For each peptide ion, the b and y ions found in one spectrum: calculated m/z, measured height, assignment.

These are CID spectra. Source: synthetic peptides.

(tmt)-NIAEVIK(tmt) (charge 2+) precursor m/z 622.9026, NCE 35
moz = 344.213 abundance = 61 assignment = b1; moz = 359.239 abundance = 21 assignment = y4²⁺; moz = 376.276 abundance = 64 assignment = y1; moz = 457.297 abundance = 60 assignment = b2; moz = 489.360 abundance = 55 assignment = y2;
moz = 528.334 abundance = 37 assignment = b3; moz = 588.428 abundance = 55 assignment = y3; moz = 657.377 abundance = 65 assignment = b4; moz = 717.471 abundance = 41 assignment = y4; moz = 756.445 abundance = 57 assignment = b5;
moz = 788.508 abundance = 100 assignment = y5; moz = 869.529 abundance = 42 assignment = b6; moz = 901.592 abundance = 31 assignment = y6

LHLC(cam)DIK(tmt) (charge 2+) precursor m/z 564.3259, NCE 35
moz = 251.150 abundance = 60 assignment = b2; moz = 364.234 abundance = 40 assignment = b3; moz = 376.276 abundance = 53 assignment = y1; moz = 376.692 abundance = 11 assignment = b6²⁺; moz = 439.254 abundance = 7 assignment = y5²⁺;
moz = 489.360 abundance = 36 assignment = y2; moz = 507.784 abundance = 49 assignment = y6²⁺; moz = 524.265 abundance = 15 assignment = b4; moz = 604.387 abundance = 21 assignment = y3; moz = 639.292 abundance = 20 assignment = b5;
moz = 752.376 abundance = 23 assignment = b6; moz = 764.417 abundance = 57 assignment = y4; moz = 877.501 abundance = 100 assignment = y5

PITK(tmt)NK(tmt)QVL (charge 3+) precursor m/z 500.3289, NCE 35
moz = 211.144 abundance = 8 assignment = b2; moz = 231.170 abundance = 3 assignment = y2; moz = 312.192 abundance = 5 assignment = b3; moz = 335.228 abundance = 36 assignment = b4²⁺; moz = 359.229 abundance = 5 assignment = y3;
moz = 392.250 abundance = 3 assignment = b5²⁺; moz = 415.768 abundance = 3 assignment = y5²⁺; moz = 570.879 abundance = 61 assignment = b6²⁺; moz = 594.397 abundance = 15 assignment = y6²⁺; moz = 634.908 abundance = 20 assignment = b7²⁺;
moz = 644.921 abundance = 100 assignment = y7²⁺; moz = 669.450 abundance = 29 assignment = b4; moz = 684.442 abundance = 3 assignment = b8²⁺; moz = 701.463 abundance = 8 assignment = y8²⁺; moz = 716.487 abundance = 2 assignment = y4;
moz = 783.493 abundance = 2 assignment = b5; moz = 830.530 abundance = 8 assignment = y5

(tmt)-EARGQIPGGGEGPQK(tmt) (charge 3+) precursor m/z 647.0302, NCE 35
moz = 293.679 abundance = 7 assignment = b3²⁺; moz = 301.197 abundance = 22 assignment = y3²⁺; moz = 329.708 abundance = 11 assignment = y4²⁺; moz = 359.213 abundance = 11 assignment = b1; moz = 376.276 abundance = 48 assignment = y1;
moz = 386.219 abundance = 33 assignment = b5²⁺; moz = 430.250 abundance = 15 assignment = b2; moz = 442.761 abundance = 30 assignment = b6²⁺; moz = 491.288 abundance = 11 assignment = b7²⁺; moz = 504.334 abundance = 19 assignment = y2;
moz = 519.798 abundance = 30 assignment = b8²⁺; moz = 528.288 abundance = 100 assignment = y9²⁺; moz = 548.309 abundance = 19 assignment = b9²⁺; moz = 576.820 abundance = 22 assignment = b10²⁺; moz = 584.830 abundance = 11 assignment = y10²⁺;
moz = 586.351 abundance = 7 assignment = b3; moz = 601.387 abundance = 44 assignment = y3; moz = 658.409 abundance = 70 assignment = y4; moz = 669.852 abundance = 52 assignment = b12²⁺; moz = 718.378 abundance = 11 assignment = b13²⁺;
moz = 755.420 abundance = 11 assignment = y13²⁺; moz = 771.431 abundance = 19 assignment = b5; moz = 782.407 abundance = 30 assignment = b14²⁺; moz = 787.451 abundance = 11 assignment = y5; moz = 790.939 abundance = 59 assignment = y14²⁺;
moz = 844.473 abundance = 7 assignment = y6; moz = 884.515 abundance = 56 assignment = b6; moz = 901.494 abundance = 7 assignment = y7; moz = 958.516 abundance = 11 assignment = y8; moz = 1038.589 abundance = 4 assignment = b8;
moz = 1055.568 abundance = 41 assignment = y9; moz = 1281.675 abundance = 7 assignment = b11

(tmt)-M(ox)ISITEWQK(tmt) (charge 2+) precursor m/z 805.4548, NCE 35
moz = 376.276 abundance = 25 assignment = y1; moz = 690.414 abundance = 75 assignment = y3; moz = 920.504 abundance = 100 assignment = y5; moz = 1120.620 abundance = 50 assignment = y7; moz = 1233.704 abundance = 50 assignment = y8

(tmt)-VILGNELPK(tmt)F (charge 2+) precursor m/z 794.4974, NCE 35
moz = 329.239 abundance = 38 assignment = b1; moz = 431.765 abundance = 2 assignment = y5²⁺; moz = 442.323 abundance = 40 assignment = b2; moz = 488.787 abundance = 3 assignment = y6²⁺; moz = 517.298 abundance = 1 assignment = y7²⁺;
moz = 523.344 abundance = 6 assignment = y2; moz = 555.407 abundance = 31 assignment = b3; moz = 573.840 abundance = 4 assignment = y8²⁺; moz = 612.428 abundance = 21 assignment = b4; moz = 620.397 abundance = 100 assignment = y3;
moz = 630.382 abundance = 17 assignment = y9²⁺; moz = 711.958 abundance = 33 assignment = b9²⁺; moz = 726.471 abundance = 27 assignment = b5; moz = 733.481 abundance = 42 assignment = y4; moz = 855.514 abundance = 45 assignment = b6;
moz = 862.524 abundance = 6 assignment = y5; moz = 968.598 abundance = 56 assignment = b7; moz = 976.567 abundance = 13 assignment = y6; moz = 1033.588 abundance = 49 assignment = y7; moz = 1065.651 abundance = 2 assignment = b8;
moz = 1146.672 abundance = 34 assignment = y8; moz = 1259.756 abundance = 30 assignment = y9; moz = 1422.908 abundance = 1 assignment = b9

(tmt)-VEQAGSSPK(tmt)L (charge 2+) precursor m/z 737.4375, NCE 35
moz = 329.239 abundance = 22 assignment = b1; moz = 458.281 abundance = 47 assignment = b2; moz = 489.360 abundance = 4 assignment = y2; moz = 508.801 abundance = 2 assignment = y8²⁺; moz = 573.322 abundance = 7 assignment = y9²⁺;
moz = 586.340 abundance = 93 assignment = b3; moz = 657.377 abundance = 47 assignment = b4; moz = 671.890 abundance = 100 assignment = b9²⁺; moz = 673.445 abundance = 45 assignment = y4; moz = 714.398 abundance = 32 assignment = b5;
moz = 760.477 abundance = 12 assignment = y5; moz = 801.430 abundance = 20 assignment = b6; moz = 817.498 abundance = 43 assignment = y6; moz = 888.462 abundance = 62 assignment = b7; moz = 985.515 abundance = 2 assignment = b8;
moz = 1016.594 abundance = 28 assignment = y8; moz = 1145.636 abundance = 34 assignment = y9

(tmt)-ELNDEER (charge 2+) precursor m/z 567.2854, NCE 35
moz = 175.119 abundance = 15 assignment = y1; moz = 304.162 abundance = 74 assignment = y2; moz = 331.641 abundance = 5 assignment = y5²⁺; moz = 359.213 abundance = 12 assignment = b1; moz = 433.204 abundance = 64 assignment = y3;
moz = 472.297 abundance = 8 assignment = b2; moz = 548.231 abundance = 4 assignment = y4; moz = 586.340 abundance = 7 assignment = b3; moz = 662.274 abundance = 4 assignment = y5; moz = 701.367 abundance = 100 assignment = b4;
moz = 775.358 abundance = 13 assignment = y6; moz = 830.409 abundance = 89 assignment = b5; moz = 959.452 abundance = 33 assignment = b6

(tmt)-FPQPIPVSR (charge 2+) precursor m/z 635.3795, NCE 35
moz = 229.640 abundance = 1 assignment = y4²⁺; moz = 377.239 abundance = 54 assignment = b1; moz = 398.737 abundance = 1 assignment = y7²⁺; moz = 447.264 abundance = 2 assignment = y8²⁺; moz = 458.272 abundance = 8 assignment = y4;
moz = 571.356 abundance = 1 assignment = y5; moz = 602.350 abundance = 12 assignment = b3; moz = 668.409 abundance = 13 assignment = y6; moz = 796.468 abundance = 2 assignment = y7; moz = 812.487 abundance = 18 assignment = b5;
moz = 893.520 abundance = 100 assignment = y8; moz = 1008.608 abundance = 2 assignment = b7; moz = 1095.640 abundance = 4 assignment = b8